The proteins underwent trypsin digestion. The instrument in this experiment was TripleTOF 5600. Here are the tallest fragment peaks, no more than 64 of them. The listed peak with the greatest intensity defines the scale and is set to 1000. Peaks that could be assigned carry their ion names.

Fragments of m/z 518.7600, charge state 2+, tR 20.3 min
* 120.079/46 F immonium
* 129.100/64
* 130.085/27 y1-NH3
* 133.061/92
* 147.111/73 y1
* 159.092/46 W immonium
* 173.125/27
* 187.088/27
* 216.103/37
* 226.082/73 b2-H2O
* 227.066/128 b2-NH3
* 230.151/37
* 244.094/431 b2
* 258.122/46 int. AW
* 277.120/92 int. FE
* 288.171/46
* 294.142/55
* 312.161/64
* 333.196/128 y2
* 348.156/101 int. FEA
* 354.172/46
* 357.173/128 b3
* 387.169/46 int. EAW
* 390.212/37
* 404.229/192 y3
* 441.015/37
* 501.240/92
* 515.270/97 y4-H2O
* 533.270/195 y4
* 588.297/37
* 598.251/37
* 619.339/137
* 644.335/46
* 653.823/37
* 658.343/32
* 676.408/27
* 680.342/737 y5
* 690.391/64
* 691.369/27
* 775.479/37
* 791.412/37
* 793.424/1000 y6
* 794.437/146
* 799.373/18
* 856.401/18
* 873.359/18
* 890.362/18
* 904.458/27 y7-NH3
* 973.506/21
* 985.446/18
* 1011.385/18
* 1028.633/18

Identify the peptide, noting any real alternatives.
1) DQLFEAWK, 0.99